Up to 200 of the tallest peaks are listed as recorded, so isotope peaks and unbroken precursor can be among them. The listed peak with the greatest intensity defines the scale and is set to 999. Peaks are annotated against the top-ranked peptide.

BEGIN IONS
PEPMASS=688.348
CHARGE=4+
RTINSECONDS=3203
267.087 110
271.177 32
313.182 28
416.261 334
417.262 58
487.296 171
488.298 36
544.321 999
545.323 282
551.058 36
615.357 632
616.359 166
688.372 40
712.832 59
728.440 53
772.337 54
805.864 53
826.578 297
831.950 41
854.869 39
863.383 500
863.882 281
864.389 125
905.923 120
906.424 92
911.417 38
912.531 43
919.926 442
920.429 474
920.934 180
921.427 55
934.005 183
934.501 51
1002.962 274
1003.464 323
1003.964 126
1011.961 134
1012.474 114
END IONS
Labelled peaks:
| m/z | ion |
|---|---|
| 544.321 | y(6) |
| 615.357 | y(7) |
| 863.383 | b(16)^2 |
| 920.429 | b(17)^2+i |
| 919.926 | b(17)^2 |
| 416.261 | y(4) |
| 1003.464 | b(19)-18^2+i |
| 545.323 | y(6)+i |
| 863.882 | b(16)^2+i |
| 1002.962 | b(19)-18^2 |
| 920.934 | b(17)^2+2i |
| 487.296 | y(5) |
| 616.359 | y(7)+i |
| 1011.961 | b(19)^2 |
| 1003.964 | b(19)-18^2+2i |
| 864.389 | b(16)^2+2i |
| 712.832 | b(14)^2 |
| 417.262 | y(4)+i |
| 921.427 | b(17)^2+3i |
| 772.337 | b(8) |
| 805.864 | b(15)^2 |
| 728.440 | y(8) |
| 912.531 | y(10) |
| 854.869 | b(16)-17^2 |
| 911.417 | b(17)-17^2 |
| 488.298 | y(5)+i |
| 271.177 | y(2)-17 |
Leading candidate: FSSGHNAALEATTHWDLPSLAGAGALR - probable, 90%
Calculated monoisotopic mass: 2749.3572 Da; Share of listed intensity explained: 84%; From protein: Beta-lactamase family protein (CCNA_03603, A0A0H3CDJ1); Position in protein: 244-270; Taxon: Caulobacter vibrioides; Stretches of unproven order: F1-A8, L9-H14, P18-S19, G24-R27

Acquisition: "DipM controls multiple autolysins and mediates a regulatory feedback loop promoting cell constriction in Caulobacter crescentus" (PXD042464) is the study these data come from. The sample under study is from Caulobacter vibrioides. Cleaved with trypsin. Instrument = Q Exactive Plus; fragmentation = HCD.